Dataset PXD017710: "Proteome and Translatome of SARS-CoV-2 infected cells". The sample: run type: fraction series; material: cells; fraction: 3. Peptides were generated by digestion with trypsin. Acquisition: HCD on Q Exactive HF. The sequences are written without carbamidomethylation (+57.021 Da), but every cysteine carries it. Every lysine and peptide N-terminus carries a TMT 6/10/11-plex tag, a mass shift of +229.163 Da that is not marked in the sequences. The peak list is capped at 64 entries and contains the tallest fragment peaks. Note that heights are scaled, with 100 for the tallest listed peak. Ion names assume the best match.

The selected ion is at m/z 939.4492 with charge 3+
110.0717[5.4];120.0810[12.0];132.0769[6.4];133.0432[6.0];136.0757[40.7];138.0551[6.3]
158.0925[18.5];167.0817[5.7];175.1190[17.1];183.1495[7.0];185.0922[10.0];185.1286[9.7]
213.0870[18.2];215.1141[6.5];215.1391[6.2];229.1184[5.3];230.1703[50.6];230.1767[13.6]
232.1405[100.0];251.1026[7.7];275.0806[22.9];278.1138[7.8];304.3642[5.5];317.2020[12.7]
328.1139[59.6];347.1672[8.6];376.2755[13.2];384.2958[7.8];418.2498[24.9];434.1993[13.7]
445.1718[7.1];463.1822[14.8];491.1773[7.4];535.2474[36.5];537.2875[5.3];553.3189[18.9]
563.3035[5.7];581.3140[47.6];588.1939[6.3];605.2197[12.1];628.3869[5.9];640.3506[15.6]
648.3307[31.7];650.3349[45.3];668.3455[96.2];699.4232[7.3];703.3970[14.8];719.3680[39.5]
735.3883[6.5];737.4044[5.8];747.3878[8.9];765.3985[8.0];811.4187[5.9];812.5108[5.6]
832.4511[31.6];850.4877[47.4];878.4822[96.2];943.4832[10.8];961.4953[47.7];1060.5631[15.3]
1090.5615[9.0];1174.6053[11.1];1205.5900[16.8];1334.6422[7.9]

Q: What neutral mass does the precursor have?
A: 2815.326 Da [(m/z − 1.00728) × 3].

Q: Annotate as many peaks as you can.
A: 175.1190 (y1), 232.1405 (y2), 347.1672 (y3), 434.1993 (y4), 535.2474 (y5), 648.3307 (y6), 719.3680 (y7), 832.4511 (y8), 961.4953 (y9), 1060.5631 (y10), 1174.6053 (y11), 1334.6422 (y12), 317.2020 (b1), 418.2498 (b2), 581.3140 (b3), 668.3455 (b4), 765.3985 (b5), 878.4822 (b6), 1090.5615 (b8), 1205.5900 (b9), 158.0925 (y1-NH3), 215.1141 (y2-NH3), 943.4832 (y9-H2O), 563.3035 (b3-H2O), 650.3349 (b4-H2O), 747.3878 (b5-H2O), 553.3189 (a3), 640.3506 (a4), 737.4044 (a5), 850.4877 (a6), 167.0817 (internal SP-H2O), 185.0922 (internal SP), 185.1286 (internal LA), 213.0870 (internal PD), 215.1391 (internal LT), 229.1184 (internal VE), 251.1026 (internal YS), 275.0806 (internal NC), 278.1138 (internal YN), 328.1139 (internal PDD), 491.1773 (internal PDDY), 605.2197 (internal PDDYN), 133.0432 (imm. C(cam)), 136.0757 (imm. Y), 230.1703 (intact tag)

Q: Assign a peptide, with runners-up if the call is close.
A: STYSPLPDDYNCNVELALTSDGR
Match confidence: 99%

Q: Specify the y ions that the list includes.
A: y1, y2, y3, y4, y5, y6, y7, y8, y9, y10, y11 and y12.

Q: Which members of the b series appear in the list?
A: b1, b2, b3, b4, b5, b6, b8 and b9.